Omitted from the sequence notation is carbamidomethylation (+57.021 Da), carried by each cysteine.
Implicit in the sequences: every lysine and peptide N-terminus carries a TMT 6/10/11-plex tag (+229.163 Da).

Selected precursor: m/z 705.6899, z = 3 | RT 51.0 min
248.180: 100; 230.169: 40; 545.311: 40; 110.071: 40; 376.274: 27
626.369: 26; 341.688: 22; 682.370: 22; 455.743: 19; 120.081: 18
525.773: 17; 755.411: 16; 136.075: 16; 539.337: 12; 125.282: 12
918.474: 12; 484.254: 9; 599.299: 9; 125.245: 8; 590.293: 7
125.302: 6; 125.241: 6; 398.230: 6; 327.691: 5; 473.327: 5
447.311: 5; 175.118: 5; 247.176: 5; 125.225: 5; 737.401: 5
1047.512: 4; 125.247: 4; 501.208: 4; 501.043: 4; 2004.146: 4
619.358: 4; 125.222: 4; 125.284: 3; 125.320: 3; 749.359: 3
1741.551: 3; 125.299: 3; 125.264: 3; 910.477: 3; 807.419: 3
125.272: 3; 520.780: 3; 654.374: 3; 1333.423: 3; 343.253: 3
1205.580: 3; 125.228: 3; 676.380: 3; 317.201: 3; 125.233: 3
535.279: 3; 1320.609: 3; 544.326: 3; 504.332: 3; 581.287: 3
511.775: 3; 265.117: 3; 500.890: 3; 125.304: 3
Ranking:
  SLDHLDGTEYESYK (very strong)
Formula: C88[13C]8H145N19[15N]2O32 | Precursor mass error: -4.5 ppm | Explained intensity: 58% | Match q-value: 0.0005 | Measured neutral mass: 2114.048 Da | Order taken from the database: L2-D3
Peaks accounted for:
* 230.169 = whole tag
* 545.311 = b3+
* 110.071 = imm(H)
* 376.274 = y1+
* 626.369 = y3+
* 341.688 = b4++
* 682.370 = b4+
* 455.743 = b6++
* 525.773 = b8-H2O++
* 755.411 = y4+
* 136.075 = imm(Y)
* 539.337 = y2+
* 918.474 = y5+
* 484.254 = b7++
* 599.299 = b9++
* 590.293 = b9-H2O++
* 398.230 = b5++
* 737.401 = y4-H2O+
* 1047.512 = y6+
* 910.477 = b6+
* 654.374 = a4+
* 1205.580 = y8+
* 317.201 = b1+
* 1320.609 = y9+

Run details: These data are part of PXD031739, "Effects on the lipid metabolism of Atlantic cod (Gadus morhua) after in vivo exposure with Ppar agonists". Sample: Gadus morhua. The digestion used trypsin. The mass spectrometer used was Q Exactive, with HCD as the fragmentation method.